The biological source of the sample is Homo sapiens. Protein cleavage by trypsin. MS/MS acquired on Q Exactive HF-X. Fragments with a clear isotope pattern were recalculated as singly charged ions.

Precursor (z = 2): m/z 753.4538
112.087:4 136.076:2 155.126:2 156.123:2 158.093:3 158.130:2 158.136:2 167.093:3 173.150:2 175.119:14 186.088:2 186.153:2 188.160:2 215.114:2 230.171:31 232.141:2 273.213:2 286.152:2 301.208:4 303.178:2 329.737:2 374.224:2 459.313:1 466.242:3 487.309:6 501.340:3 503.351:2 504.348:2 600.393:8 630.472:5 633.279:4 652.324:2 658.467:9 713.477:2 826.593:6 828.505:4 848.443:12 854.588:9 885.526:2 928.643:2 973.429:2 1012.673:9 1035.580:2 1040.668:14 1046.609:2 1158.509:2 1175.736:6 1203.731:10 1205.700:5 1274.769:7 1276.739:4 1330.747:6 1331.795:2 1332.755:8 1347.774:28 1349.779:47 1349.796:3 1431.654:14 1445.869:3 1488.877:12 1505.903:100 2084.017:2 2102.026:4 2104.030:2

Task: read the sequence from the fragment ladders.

At charge 2+, a precursor m/z of 753.4538 gives a neutral mass of 1504.893 Da.

The y-ion series, read from the C-terminus, with a start of 19.018 (water plus a proton):
y1 175.119: +156.101 = R
y2 232.141: +57.022 = G
y3 303.178: +71.037 = A
y4 466.242: +163.064 = Y
y5 652.324: +186.082 = W
y7 848.443: +196.119 = a gap consistent with P + V
y8 1205.700: +357.257 = K(+229.16)
Gap between the last y ion and the whole peptide (MH+): 300.20 = A with the terminal +229.16

b ions in order from the N-terminus, measured from a proton (1.007):
b1 301.208: +300.201 = A with the terminal +229.16
b2 658.467: +357.259 = K(+229.16)
b4 854.588: +196.121 = a gap consistent with P + V
b5 1040.668: +186.080 = W
b6 1203.731: +163.063 = Y
b7 1274.769: +71.038 = A
b8 1331.795: +57.026 = G
End of the b ladder to MH+ - H2O: 156.09 = R

Sequence with mass gaps: [TMT6plex]-AK[TMT6plex][196.121]WYAGR.

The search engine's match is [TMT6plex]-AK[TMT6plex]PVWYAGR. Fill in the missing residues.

Gap 196.121 -> PV (196.121)
Peptide mass: 1504.892 Da (calculated).

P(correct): 99%
Explained peaks: 112.087 R-NH3 immonium | 136.076 Y immonium | 158.093 y1-NH3 | 175.119 y1 | 215.114 y2-NH3 | 230.171 intact tag | 232.141 y2 | 273.213 a1 | 286.152 y3-NH3 | 301.208 b1 | 303.178 y3 | 466.242 y4 | 630.472 a2 | 652.324 y5 | 658.467 b2 | 826.593 a4 | 848.443 y7 | 854.588 b4 | 1012.673 a5 | 1040.668 b5 | 1175.736 a6 | 1203.731 b6 | 1205.700 y8 | 1274.769 b7 | 1331.795 b8 | 1505.903 p